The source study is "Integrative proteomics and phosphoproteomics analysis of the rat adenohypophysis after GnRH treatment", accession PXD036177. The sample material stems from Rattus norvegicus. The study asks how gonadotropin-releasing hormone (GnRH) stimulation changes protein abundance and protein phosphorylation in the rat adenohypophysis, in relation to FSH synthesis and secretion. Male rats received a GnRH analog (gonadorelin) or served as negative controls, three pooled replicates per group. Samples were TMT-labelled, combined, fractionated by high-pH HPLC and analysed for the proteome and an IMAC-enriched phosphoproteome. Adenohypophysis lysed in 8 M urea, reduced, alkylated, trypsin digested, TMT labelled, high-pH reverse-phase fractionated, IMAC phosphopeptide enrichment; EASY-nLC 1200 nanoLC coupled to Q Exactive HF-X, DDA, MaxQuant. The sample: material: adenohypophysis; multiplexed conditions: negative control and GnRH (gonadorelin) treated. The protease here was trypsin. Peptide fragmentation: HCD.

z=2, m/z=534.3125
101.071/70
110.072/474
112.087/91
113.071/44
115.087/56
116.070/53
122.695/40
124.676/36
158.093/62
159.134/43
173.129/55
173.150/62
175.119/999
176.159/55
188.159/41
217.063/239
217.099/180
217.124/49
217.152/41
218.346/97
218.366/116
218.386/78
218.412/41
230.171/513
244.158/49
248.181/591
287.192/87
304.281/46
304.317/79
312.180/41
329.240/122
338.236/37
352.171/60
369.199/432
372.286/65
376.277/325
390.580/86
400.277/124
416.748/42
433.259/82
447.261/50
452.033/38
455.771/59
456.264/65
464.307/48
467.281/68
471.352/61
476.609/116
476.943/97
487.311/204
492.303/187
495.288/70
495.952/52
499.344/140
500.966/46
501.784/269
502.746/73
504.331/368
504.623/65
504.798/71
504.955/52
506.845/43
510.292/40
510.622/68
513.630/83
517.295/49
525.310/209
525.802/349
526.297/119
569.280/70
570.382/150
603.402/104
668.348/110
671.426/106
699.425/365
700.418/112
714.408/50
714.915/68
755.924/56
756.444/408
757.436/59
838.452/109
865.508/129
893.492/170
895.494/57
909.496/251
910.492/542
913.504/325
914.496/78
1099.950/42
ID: (tmt)-GLVAEGHR (confident)
Mods: a TMT 6/10/11-plex tag on the N-terminus
Calculated monoisotopic mass: 1066.6086 Da
Mass error: +1.7 ppm
Intensity explained: 39%
Bond coverage: 7 of 7
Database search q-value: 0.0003
Organism: Rattus norvegicus
Observed mass: 1066.610 Da
Residues whose order the peaks leave open: none
Explained peaks: 175.12 y_1 | 312.18 y_2 | 369.20 y_3 | 569.28 y_5 | 668.35 y_6 | 287.19 b_1 | 400.28 b_2 | 499.34 b_3 | 570.38 b_4 | 699.43 b_5 | 756.44 b_6 | 158.09 y_1-17 | 352.17 y_3-17 | 471.35 a_3 | 671.43 a_5 | 525.31 precursor-18(2+) | 525.80 precursor-17(2+) | 110.07 H immonium | 112.09 R-17 immonium | 230.17 cleaved tag